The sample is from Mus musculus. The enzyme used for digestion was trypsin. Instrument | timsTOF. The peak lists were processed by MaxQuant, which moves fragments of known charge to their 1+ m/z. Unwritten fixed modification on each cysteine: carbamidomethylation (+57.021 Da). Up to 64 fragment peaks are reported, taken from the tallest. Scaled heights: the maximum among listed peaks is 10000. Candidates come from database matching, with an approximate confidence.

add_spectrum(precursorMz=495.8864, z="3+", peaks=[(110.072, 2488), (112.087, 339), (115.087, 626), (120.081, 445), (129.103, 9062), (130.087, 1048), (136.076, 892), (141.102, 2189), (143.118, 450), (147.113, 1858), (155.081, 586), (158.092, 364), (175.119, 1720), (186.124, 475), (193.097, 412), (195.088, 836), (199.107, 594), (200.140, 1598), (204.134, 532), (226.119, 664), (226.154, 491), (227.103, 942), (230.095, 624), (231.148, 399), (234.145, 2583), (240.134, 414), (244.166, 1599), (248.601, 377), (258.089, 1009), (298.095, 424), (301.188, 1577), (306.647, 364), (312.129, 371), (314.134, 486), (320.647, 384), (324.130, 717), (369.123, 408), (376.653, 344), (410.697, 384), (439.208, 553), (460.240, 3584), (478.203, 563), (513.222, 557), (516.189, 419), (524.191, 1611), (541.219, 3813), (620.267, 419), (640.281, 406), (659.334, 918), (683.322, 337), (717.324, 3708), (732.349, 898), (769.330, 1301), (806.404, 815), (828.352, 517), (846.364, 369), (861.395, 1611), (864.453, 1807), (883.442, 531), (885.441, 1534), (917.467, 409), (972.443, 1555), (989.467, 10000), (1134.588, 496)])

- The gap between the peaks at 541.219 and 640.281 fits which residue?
  The gap comes to 99.062. The residue that fits is valine (V), residue mass 99.068.

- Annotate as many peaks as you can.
  immonium H 110.072; y1-H2O 129.103; y1-NH3 130.087; y1 147.113; b2-H2O 226.119; b2-NH3 227.103; y2 234.145; int(PES) 314.134; b5++ 320.647; b6-NH3++ 376.653; y4 460.240; a4 513.222; b4-NH3 524.191; b4 541.219; y5 620.267; b5 640.281; y6 717.324; b6 769.330; y7-H2O 828.352; y7 846.364

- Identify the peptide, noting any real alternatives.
  KDCHVEPCPESK
Conf.: 99%

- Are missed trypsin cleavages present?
  Total missed: 1 (after K1).

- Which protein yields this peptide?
  ERO1-like protein beta (Ero1b, Q8R2E9), residues 93 to 104.

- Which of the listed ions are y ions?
  y1, y2, y4, y5, y6 and y7.

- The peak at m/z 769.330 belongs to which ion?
  The ion at m/z 769.330 is b6, corresponding to the first 6 residues (KDCHVE), charge 1+.